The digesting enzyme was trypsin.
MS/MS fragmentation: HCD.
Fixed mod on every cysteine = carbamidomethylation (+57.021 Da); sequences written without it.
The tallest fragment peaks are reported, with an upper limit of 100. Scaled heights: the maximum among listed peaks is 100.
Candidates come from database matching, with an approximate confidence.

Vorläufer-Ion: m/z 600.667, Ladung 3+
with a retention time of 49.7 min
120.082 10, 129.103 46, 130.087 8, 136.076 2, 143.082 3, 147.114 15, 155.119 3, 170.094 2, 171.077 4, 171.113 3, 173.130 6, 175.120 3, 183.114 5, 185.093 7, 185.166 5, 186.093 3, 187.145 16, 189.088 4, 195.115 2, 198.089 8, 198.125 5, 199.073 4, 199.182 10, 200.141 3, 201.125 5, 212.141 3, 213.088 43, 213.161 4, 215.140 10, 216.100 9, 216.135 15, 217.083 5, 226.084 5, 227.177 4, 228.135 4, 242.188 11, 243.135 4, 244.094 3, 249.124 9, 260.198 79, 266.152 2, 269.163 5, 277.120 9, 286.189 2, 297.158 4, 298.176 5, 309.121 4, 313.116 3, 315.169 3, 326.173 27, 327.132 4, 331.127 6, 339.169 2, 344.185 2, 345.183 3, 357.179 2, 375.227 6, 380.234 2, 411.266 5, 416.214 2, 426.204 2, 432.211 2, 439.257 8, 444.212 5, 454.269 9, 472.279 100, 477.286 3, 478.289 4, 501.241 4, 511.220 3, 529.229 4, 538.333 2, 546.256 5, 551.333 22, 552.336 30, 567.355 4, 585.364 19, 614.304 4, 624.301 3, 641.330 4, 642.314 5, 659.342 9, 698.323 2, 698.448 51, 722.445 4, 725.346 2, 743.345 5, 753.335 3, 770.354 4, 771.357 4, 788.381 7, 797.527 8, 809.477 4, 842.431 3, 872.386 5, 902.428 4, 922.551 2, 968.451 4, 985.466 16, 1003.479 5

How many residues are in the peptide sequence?
A total of 16 residues.

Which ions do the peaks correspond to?
y1-H2O+ 129.10 | y1-NH3+ 130.09 | b3-H2O++ 143.08 | y1+ 147.11 | int TV-CO 173.13 | int TV-H2O 183.11 | int PD-CO 185.09 | int VI-CO 185.17 | int SE-CO 189.09 | int NT-H2O 198.09 | b2-H2O+ 198.13 | int SE-H2O 199.07 | int II-CO 199.18 | int NL-CO 200.14 | int TV 201.13 | int PD 213.09 | int VI 213.16 | int LE-CO 215.14 | int NT 216.10 | b2+ 216.14 | int SE 217.08 | int EN-H2O 226.08 | int II 227.18 | int NL 228.14 | y2-H2O+ 242.19 | int LE 243.14 | int EN 244.09 | y2+ 260.20 | int NTV-H2O 297.16 | int SEN-H2O 313.12 | int NTV 315.17 | int IPD 326.17 | int SEN 331.13 | int ENL-H2O 339.17 | int ENL 357.18 | y3+ 375.23 | b4+ 432.21 | int IIPD 439.26 | int SENL 444.21 | y4-H2O+ 454.27 | y4+ 472.28 | b5-NH3+ 529.23 | b5+ 546.26 | y5-H2O+ 567.36 | y5+ 585.36 | b6-H2O+ 641.33 | b6-NH3+ 642.31 | b6+ 659.34 | y6+ 698.45 | b7-NH3+ 771.36 | b7+ 788.38 | b8+ 902.43 | b9-H2O+ 985.47 | b9+ 1003.48

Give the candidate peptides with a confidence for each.
SKSENLENTVIIPDIK, confident